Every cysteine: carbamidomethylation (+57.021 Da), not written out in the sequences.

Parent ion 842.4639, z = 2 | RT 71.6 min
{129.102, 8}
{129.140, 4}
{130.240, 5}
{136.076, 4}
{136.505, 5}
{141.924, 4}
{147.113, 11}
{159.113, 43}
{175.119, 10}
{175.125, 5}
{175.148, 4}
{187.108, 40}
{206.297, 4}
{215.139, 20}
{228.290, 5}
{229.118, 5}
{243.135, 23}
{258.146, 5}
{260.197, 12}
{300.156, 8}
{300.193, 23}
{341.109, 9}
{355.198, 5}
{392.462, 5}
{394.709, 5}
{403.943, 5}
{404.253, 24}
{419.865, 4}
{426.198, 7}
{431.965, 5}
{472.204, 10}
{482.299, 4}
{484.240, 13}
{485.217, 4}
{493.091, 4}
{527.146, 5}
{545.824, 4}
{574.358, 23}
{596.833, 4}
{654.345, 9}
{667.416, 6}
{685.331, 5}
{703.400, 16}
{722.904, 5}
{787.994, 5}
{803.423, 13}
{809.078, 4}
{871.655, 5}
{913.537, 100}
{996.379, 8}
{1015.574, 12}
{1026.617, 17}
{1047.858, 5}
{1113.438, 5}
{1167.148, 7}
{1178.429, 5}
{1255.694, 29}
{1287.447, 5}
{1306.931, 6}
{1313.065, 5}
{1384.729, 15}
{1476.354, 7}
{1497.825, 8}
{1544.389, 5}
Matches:
1. SVLEGGDIPLQ[+0.9840]GLSGLK - 99%
Modified residues: deamidation on Q11
Calculated monoisotopic mass: 1682.9091 Da
Explained intensity: 61%
Species: Homo sapiens
Neutral mass: 1682.913 Da
Order not fixed by the main ion series: S1-V2, G5-D7, P9-L10, G12-L13, S14-G15
Peaks accounted for:
{129.102, 8} y1-H2O
{129.140, 4} n/a
{130.240, 5} n/a
{136.076, 4} n/a
{136.505, 5} n/a
{141.924, 4} n/a
{147.113, 11} y1
{159.113, 43} a2
{175.119, 10} n/a
{175.125, 5} n/a
{175.148, 4} n/a
{187.108, 40} b2
{206.297, 4} n/a
{215.139, 20} int. LE-CO
{228.290, 5} n/a
{229.118, 5} int. DI
{243.135, 23} int. LE
{258.146, 5} int. GLS
{260.197, 12} y2
{300.156, 8} int. LEG
{300.193, 23} b3
{341.109, 9} n/a
{355.198, 5} n/a
{392.462, 5} n/a
{394.709, 5} n/a
{403.943, 5} n/a
{404.253, 24} y4
{419.865, 4} n/a
{426.198, 7} n/a
{431.965, 5} n/a
{472.204, 10} n/a
{482.299, 4} n/a
{484.240, 13} n/a
{485.217, 4} n/a
{493.091, 4} n/a
{527.146, 5} n/a
{545.824, 4} n/a
{574.358, 23} y6
{596.833, 4} n/a
{654.345, 9} n/a
{667.416, 6} n/a
{685.331, 5} n/a
{703.400, 16} y7
{722.904, 5} n/a
{787.994, 5} n/a
{803.423, 13} n/a
{809.078, 4} n/a
{871.655, 5} n/a
{913.537, 100} y9
{996.379, 8} n/a
{1015.574, 12} n/a
{1026.617, 17} y10
{1047.858, 5} n/a
{1113.438, 5} n/a
{1167.148, 7} n/a
{1178.429, 5} n/a
{1255.694, 29} y13
{1287.447, 5} n/a
{1306.931, 6} n/a
{1313.065, 5} n/a
{1384.729, 15} y14
{1476.354, 7} n/a
{1497.825, 8} y15
{1544.389, 5} n/a

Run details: The sample was prepared from Homo sapiens. Protein digestion was performed with trypsin. Which fragmentation method? HCD.